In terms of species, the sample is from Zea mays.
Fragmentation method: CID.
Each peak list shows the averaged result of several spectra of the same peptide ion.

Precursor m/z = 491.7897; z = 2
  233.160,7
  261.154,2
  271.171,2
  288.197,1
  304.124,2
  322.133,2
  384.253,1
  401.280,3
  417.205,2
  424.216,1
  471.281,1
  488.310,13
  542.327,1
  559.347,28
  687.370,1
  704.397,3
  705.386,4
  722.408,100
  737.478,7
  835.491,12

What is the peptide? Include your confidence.
FIYASLLR - 99%

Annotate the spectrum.
| m/z | ion |
|---|---|
| 722.408 | y6 |
| 559.347 | y5 |
| 488.310 | y4 |
| 835.491 | y7 |
| 233.160 | a2 |
| 705.386 | y6-NH3 |
| 704.397 | y6-H2O |
| 401.280 | y3 |
| 261.154 | b2 |
| 322.133 | internal YAS |
| 304.124 | internal YAS-H2O |
| 271.171 | y2-NH3 |
| 471.281 | y4-NH3 |
| 288.197 | y2 |
| 384.253 | y3-NH3 |
| 424.216 | b3 |

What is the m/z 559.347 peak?
The signal at m/z 559.347 is annotated y5: the last 5 residues (ASLLR), charge 1+.

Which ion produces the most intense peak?
The peak at m/z 722.408 is the ion y6, which here means the last 6 residues (YASLLR), charge 1+.

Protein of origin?
Cytochrome b-c1 complex subunit Rieske, mitochondrial (P49727), residues 122 to 129.

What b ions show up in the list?
b2 and b3.